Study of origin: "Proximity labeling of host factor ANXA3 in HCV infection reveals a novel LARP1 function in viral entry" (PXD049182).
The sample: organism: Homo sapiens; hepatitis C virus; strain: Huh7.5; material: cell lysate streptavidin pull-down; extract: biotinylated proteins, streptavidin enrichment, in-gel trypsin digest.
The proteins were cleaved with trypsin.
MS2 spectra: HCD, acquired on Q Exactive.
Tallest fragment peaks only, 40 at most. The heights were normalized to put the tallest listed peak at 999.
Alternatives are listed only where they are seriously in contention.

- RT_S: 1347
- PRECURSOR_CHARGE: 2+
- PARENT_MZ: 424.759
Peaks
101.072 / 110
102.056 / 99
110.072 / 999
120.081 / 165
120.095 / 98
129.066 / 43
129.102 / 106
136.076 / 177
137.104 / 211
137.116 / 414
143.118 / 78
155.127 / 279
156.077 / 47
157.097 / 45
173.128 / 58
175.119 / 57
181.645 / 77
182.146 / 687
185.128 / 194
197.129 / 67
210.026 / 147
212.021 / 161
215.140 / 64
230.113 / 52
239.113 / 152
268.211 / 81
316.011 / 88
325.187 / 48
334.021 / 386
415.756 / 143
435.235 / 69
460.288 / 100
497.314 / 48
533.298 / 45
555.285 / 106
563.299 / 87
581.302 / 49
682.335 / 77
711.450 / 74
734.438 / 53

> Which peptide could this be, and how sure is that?
1. HTLTQIK(+8) (very strong, 99%)

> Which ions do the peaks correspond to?
- immonium Q, 101.072
- immonium H, 110.072
- y1-H2O, 137.116
- y1, 155.127
- b2, 239.113
- y2, 268.211
- p-H2O^2+, 415.756
- b4-H2O, 435.235
- y4, 497.314
- b5-H2O, 563.299
- b5, 581.302
- y6, 711.450

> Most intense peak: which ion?
That's immonium H at m/z 110.072, in other words the immonium ion of histidine.

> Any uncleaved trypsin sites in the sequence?
The peptide contains none.